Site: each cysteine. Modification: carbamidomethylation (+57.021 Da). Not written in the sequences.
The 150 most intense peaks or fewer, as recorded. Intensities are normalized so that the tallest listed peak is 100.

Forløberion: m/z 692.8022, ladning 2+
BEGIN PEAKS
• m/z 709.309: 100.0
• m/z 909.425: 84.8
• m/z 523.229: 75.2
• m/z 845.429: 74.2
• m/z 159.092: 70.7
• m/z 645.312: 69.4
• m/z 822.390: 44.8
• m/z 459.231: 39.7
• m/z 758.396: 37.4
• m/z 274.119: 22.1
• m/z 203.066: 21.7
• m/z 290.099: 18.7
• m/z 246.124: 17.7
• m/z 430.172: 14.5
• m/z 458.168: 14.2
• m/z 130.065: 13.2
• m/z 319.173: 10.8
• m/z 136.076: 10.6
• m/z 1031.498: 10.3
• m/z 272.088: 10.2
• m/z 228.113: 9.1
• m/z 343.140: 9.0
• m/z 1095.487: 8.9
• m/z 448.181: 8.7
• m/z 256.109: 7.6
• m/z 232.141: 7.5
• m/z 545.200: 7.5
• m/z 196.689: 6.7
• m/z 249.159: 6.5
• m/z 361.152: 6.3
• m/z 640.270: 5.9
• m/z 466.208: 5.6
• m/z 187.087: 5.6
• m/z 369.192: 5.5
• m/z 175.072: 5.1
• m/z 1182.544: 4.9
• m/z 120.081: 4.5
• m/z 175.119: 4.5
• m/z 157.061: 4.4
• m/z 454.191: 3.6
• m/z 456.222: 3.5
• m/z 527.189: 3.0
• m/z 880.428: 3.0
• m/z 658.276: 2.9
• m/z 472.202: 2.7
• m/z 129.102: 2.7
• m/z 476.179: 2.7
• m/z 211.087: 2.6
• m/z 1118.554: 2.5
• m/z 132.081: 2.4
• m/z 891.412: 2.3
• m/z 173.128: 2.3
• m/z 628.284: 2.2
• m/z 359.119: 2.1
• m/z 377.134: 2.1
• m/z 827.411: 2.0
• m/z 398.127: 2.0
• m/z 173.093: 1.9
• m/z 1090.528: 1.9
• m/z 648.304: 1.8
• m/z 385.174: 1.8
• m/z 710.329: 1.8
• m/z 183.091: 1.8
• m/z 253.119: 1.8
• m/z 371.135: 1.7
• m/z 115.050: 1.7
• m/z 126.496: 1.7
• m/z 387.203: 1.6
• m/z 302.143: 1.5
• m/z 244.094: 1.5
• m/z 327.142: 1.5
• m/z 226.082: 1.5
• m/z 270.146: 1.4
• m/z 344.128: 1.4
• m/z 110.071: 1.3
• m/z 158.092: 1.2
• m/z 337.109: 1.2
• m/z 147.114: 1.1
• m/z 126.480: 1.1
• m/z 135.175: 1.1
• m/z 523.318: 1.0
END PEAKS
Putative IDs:
#1 SDSWSLWGM(ox)SGR 99%
Modified residues: oxidation on M9 | Chemical formula: C59H85N17O20S | Monoisotopic mass: 1383.5877 Da | Precursor error: +1.5 ppm | Matched intensity: 82% | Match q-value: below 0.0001 | Protein match: BTB domain-containing protein (SMACR_07310, A0A8S8ZHR1) | Residues: 1872-1883 | Measured neutral mass: 1383.590 Da | Residues the ladder does not order: S1-D2
Peak annotations:
- y1, 175.119
- y2, 232.141
- y3, 319.173
- y4, 466.208
- y5, 523.229
- y6, 709.309
- y7, 822.390
- y8, 909.425
- y10, 1182.544
- b2, 203.066
- b3, 290.099
- b4, 476.179
- y1-NH3, 158.092
- y3-NH3, 302.143
- y5-CH4SO, 459.231
- y6-CH4SO, 645.312
- y7-CH4SO, 758.396
- y8-CH4SO, 845.429
- y8-H2O, 891.412
- b3-H2O, 272.088
- b4-H2O, 458.168
- b5-H2O, 545.200
- a2, 175.072
- a4, 448.181
- SW-CO internal, 246.124
- SW-H2O internal, 256.109
- SW internal, 274.119
- SWS-H2O internal, 343.140
- SWS internal, 361.152
- WSL-H2O internal, 369.192
- WSL internal, 387.203
- imm W, 159.092

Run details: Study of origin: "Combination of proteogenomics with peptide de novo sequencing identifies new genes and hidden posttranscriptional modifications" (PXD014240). This one is from Sordaria macrospora. Sample conditions: strain: R19027 (wild type); genotype: wild type; genome: PRJNA391581; material: mycelium; time: 7 days; medium: BMM liquid medium; method: trypsin digestion, pH 8. Digestion of the proteins employed trypsin.